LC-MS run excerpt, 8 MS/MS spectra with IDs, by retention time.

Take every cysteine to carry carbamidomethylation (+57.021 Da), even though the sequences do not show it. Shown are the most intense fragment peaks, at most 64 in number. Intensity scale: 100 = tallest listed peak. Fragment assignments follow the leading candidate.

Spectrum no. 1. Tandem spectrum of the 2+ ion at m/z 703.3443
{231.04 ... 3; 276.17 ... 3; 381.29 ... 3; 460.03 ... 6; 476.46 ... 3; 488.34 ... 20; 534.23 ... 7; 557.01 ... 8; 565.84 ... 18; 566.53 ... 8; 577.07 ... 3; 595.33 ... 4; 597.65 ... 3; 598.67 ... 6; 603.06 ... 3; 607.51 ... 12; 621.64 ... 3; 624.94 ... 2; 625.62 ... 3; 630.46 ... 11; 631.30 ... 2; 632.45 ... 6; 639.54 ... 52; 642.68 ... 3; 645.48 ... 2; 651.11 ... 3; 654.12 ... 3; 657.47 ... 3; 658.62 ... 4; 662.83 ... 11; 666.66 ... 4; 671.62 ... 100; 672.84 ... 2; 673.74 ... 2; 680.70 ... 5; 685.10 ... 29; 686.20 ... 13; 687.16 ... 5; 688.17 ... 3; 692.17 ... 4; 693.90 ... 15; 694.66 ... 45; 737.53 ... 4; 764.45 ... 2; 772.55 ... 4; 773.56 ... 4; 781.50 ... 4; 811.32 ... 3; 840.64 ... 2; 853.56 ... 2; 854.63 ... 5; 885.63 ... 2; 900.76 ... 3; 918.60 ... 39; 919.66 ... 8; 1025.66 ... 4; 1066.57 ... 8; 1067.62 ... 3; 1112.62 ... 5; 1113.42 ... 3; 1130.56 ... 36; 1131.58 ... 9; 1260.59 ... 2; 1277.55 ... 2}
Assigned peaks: 381.29 = y3, 488.34 = b4, 565.84 = y10++, 595.33 = y5, 607.51 = b5-H2O, 630.46 = b11++ or y11-H2O++, 639.54 = y11++, 694.66 = parent-H2O++, 764.45 = y7-NH3, 781.50 = y7, 811.32 = b7, 918.60 = y8, 919.66 = y8 iso1, 1025.66 = b9, 1130.56 = y10, 1131.58 = y10 iso1, 1260.59 = y11-NH3, 1277.55 = y11
Proposed peptide: KFPDHGETLSM(+15.99)K [very high]
PTMs: oxidation on M11 | Cleavages seen: 6 of 11 | Protein's organism: Arabidopsis thaliana | Residues the ladder does not order: P3-D4, G6-E7, T8-L9, S10-K12

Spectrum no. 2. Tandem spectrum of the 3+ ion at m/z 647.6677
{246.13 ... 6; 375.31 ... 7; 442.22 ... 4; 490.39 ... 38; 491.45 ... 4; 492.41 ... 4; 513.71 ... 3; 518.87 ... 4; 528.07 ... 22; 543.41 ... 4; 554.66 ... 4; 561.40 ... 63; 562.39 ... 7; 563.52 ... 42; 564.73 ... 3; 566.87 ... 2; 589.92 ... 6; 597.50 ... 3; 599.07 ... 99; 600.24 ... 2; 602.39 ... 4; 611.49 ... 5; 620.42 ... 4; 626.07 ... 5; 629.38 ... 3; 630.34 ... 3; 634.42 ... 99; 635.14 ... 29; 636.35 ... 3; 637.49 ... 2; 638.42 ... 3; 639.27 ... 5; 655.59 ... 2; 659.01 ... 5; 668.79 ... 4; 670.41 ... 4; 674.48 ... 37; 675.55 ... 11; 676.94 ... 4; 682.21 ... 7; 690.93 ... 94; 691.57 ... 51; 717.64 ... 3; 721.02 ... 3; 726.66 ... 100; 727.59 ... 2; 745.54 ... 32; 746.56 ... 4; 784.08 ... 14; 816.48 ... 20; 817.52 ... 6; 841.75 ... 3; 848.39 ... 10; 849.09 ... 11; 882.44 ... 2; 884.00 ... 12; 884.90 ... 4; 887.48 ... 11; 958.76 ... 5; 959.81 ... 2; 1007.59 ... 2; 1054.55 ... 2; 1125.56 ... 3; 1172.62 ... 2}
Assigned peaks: 375.31 = y3, 490.39 = y4, 491.45 = y4 iso1, 492.41 = b9++, 528.07 = b10++, 543.41 = y5-H2O, 561.40 = y5, 562.39 = y5 iso1, 563.52 = b11++, 597.50 = b5, 599.07 = b12++, 634.42 = b13++, 674.48 = y6, 675.55 = y6 iso1, 690.93 = b14++, 726.66 = b15++, 745.54 = y7, 746.56 = y7 iso1, 784.08 = b16++, 816.48 = y8, 817.52 = y8 iso1, 848.39 = b17++, 884.00 = b18++, 887.48 = y9, 1054.55 = b10
Proposed peptide: IM(+15.99)KHAGDLTAAAALADEAR [very high]
PTMs: oxidation on M2 | Cleavages seen: 11 of 18 | Residues the ladder does not order: I1-A5, G6-T9

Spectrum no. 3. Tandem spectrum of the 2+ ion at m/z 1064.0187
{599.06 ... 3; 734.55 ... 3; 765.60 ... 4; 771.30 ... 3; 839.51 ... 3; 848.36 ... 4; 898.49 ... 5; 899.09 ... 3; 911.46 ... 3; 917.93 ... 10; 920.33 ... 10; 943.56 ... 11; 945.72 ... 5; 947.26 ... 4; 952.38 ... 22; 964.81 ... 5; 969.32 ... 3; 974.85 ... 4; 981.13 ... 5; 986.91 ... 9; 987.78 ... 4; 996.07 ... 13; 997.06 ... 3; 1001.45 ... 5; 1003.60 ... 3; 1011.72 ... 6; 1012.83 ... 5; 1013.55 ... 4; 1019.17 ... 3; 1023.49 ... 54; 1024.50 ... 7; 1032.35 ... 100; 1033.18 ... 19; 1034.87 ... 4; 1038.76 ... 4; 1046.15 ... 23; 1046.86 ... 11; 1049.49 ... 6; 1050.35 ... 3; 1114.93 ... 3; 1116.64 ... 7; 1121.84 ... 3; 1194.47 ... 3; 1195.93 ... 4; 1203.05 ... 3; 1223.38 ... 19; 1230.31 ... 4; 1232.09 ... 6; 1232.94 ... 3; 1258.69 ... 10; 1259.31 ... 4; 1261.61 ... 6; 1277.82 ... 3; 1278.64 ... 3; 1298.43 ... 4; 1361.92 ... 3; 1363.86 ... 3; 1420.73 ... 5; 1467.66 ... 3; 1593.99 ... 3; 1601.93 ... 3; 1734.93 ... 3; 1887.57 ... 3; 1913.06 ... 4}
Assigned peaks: 765.60 = b7, 848.36 = b8-H2O, 898.49 = y7, 952.38 = y16++, 1003.60 = b9, 1011.72 = y8, 1012.83 = y8 iso1, 1116.64 = b10, 1261.61 = y10
Proposed peptide: HSPNSLETHLLSFEVNM(+15.99)R [high]
PTMs: oxidation on M17 | Cleavages seen: 6 of 17 | Residues the ladder does not order: H1-S2, P3-E7, S12-R18

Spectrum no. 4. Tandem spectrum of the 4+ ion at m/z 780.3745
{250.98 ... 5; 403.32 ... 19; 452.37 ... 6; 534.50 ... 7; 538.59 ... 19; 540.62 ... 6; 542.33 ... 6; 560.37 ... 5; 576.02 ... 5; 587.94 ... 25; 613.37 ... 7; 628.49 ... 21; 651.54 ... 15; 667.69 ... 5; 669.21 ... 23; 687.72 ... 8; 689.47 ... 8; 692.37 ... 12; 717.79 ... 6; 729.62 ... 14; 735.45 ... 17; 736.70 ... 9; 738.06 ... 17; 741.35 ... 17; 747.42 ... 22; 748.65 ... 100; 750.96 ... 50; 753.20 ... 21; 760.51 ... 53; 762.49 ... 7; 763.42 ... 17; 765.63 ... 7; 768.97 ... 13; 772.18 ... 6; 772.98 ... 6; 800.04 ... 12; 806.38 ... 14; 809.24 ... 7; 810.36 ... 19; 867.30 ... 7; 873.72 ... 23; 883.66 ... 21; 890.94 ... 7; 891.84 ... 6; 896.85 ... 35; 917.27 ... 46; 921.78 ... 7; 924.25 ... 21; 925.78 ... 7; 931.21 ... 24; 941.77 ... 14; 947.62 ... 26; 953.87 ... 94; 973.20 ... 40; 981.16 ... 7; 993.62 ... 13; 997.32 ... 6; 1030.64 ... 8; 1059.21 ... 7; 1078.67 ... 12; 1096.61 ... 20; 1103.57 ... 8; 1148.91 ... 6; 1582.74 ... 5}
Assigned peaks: 403.32 = a4, 542.33 = b5-H2O, 560.37 = b5, 587.94 = b10++, 613.37 = y9++, 687.72 = b12++ or y16+++, 750.96 = y11++, 765.63 = y18+++, 810.36 = b14++, 873.72 = b15++, 896.85 = y21+++, 947.62 = b16++, 953.87 = y23+++, 973.20 = y15++, 1030.64 = y16++, 1078.67 = b18++
Proposed peptide: FLAVEKHYADISEDQFDFHSYCLRK [very high]
PTMs: only the fixed ones | Cleavages seen: 10 of 24 | Residues the ladder does not order: F1-L2, A3-V4, K6-H7, Y8-A9, I11-D14, D17-F18, H19-K25

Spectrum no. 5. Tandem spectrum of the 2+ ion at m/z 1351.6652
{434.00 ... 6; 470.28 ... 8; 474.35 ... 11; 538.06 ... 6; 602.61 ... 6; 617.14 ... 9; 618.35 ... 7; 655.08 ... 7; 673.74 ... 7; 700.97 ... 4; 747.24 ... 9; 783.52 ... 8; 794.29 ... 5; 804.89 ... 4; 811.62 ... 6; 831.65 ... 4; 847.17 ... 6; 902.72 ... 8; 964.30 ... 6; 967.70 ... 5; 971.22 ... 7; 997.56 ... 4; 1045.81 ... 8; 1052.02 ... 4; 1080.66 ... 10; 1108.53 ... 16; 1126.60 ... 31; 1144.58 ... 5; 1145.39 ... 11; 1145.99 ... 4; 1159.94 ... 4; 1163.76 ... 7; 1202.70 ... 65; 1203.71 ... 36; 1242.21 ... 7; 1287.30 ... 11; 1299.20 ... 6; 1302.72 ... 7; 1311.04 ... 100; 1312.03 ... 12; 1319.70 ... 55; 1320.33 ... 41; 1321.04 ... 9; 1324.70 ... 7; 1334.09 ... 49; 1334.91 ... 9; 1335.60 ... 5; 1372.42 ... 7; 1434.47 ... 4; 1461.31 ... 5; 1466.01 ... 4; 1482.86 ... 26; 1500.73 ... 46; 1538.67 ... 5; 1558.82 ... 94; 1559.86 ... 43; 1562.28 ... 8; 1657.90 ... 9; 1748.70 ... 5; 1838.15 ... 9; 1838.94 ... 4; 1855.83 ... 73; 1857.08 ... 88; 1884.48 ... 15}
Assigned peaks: 474.35 = y4, 997.56 = y20-H2O++, 1126.60 = b11-H2O, 1144.58 = b11, 1202.70 = y11, 1203.71 = y11 iso1, 1287.30 = y25++, 1482.86 = b15-H2O, 1500.73 = b15, 1558.82 = y15, 1559.86 = y15 iso1, 1657.90 = y16, 1855.83 = y18
Proposed peptide: ETM(+15.99)KNAGVPTVPGSDGLLQSTEEAVR [high]
PTMs: oxidation on M3 | Cleavages seen: 6 of 25 | Residues the ladder does not order: T2-V8, P9-T10, P12-D15, G16-E22, E23-R26

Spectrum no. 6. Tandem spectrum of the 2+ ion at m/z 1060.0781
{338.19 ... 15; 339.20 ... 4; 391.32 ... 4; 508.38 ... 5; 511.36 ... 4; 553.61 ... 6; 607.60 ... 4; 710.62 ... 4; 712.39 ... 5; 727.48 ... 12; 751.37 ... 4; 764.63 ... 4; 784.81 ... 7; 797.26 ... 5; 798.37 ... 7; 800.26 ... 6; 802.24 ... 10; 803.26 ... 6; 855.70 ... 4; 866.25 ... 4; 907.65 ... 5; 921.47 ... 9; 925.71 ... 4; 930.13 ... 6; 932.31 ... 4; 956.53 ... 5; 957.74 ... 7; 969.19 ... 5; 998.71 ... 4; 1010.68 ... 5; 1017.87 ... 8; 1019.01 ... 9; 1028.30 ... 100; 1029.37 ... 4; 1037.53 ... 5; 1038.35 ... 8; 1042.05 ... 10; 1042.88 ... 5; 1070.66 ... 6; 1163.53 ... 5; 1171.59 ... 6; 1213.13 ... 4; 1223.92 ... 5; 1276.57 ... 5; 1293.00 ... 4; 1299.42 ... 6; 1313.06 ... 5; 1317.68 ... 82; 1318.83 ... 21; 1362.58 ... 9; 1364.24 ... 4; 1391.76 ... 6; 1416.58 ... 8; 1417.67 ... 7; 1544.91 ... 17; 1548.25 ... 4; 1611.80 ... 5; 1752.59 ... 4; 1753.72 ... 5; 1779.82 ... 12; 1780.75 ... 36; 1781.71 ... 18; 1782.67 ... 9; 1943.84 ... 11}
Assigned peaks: 508.38 = y4, 802.24 = b7, 803.26 = b7 iso1, 907.65 = y8, 921.47 = y17-H2O++ or y17-NH3++, 930.13 = y17++, 1317.68 = y12, 1318.83 = y12 iso1, 1416.58 = y13, 1417.67 = y13 iso1, 1544.91 = y14, 1611.80 = b15
Proposed peptide: M(+15.99)LQADQVPLAEKTAVLFTK [high]
PTMs: oxidation on M1 | Cleavages seen: 6 of 18 | Residues the ladder does not order: M1-L2, Q3-D5, P8-E11, K12-V15, L16-K19

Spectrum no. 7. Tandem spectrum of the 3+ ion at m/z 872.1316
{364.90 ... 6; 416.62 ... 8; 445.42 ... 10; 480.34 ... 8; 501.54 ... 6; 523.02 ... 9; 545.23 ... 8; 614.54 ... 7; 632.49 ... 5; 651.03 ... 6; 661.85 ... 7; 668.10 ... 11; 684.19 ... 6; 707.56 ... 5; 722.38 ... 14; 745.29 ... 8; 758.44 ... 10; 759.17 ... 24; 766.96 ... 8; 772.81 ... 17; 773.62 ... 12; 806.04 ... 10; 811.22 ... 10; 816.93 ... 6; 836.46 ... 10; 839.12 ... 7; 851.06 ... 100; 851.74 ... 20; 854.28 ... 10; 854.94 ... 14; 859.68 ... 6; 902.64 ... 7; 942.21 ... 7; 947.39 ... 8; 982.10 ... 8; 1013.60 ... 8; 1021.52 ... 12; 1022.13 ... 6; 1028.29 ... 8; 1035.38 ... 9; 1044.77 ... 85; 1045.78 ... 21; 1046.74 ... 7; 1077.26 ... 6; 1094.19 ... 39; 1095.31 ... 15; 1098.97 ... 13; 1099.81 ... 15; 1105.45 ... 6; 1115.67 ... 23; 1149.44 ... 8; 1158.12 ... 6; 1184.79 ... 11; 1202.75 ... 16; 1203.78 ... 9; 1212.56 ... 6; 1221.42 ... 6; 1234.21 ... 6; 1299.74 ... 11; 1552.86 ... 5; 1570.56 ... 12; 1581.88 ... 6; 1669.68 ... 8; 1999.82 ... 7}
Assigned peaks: 523.02 = y9++, 722.38 = b6, 745.29 = y6, 772.81 = y20+++, 816.93 = y15++, 1035.38 = b19++, 1044.77 = y9, 1045.78 = y9 iso1, 1094.19 = y19++, 1115.67 = y10, 1158.12 = y20++, 1184.79 = a10 or y11-H2O, 1202.75 = y11, 1203.78 = y11 iso1, 1212.56 = b10, 1299.74 = b11, 1552.86 = b14-H2O
Proposed peptide: SLVKFFLM(+15.99)TESISAPTTEAEKLR [very high]
PTMs: oxidation on M8 | Cleavages seen: 11 of 22 | Residues the ladder does not order: S1-V3, L7-M8, T9-E10, P15-T17, E18-A19, E20-R23

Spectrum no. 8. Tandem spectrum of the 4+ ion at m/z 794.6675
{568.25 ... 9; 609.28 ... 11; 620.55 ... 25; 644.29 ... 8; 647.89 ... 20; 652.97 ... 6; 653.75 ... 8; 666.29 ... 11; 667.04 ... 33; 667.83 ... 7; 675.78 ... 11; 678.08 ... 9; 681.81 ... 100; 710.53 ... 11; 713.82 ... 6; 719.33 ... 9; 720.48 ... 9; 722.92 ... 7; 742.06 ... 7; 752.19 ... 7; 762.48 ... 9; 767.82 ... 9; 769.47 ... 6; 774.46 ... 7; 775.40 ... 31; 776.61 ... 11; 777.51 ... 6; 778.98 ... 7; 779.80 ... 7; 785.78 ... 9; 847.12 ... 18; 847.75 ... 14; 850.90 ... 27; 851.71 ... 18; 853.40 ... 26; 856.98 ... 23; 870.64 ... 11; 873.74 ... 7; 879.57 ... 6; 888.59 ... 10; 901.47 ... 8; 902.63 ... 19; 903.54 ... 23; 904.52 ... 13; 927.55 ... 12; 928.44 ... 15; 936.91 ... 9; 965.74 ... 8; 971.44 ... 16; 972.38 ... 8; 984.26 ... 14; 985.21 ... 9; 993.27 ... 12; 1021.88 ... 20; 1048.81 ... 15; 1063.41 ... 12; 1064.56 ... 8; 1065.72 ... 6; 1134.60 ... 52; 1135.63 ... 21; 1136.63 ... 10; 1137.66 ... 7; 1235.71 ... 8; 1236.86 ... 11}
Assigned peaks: 609.28 = y5, 652.97 = b11++, 681.81 = b18+++, 710.53 = b12++, 719.33 = b6, 778.98 = y14++, 902.63 = b16++, 903.54 = b8, 904.52 = b8 iso1, 993.27 = y18++, 1021.88 = b18++, 1063.41 = b9, 1064.56 = b9 iso1, 1134.60 = y10, 1135.63 = y10 iso1, 1235.71 = y11
Proposed peptide: RGQYDVALCKIDEAIAHTPTVIDLYSVK [very high]
PTMs: only the fixed ones | Cleavages seen: 11 of 27 | Residues the ladder does not order: R1-V6, A7-L8, E13-A14, I15-A16, P19-D23, L24-K28

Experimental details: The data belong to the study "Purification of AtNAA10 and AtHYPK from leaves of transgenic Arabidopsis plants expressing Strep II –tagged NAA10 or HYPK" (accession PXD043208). Organism: Arabidopsis thaliana. Proteins were cut into peptides with trypsin. Instrument: Q Exactive HF, CID. Expect fragment mass errors of up to 0.5 m/z.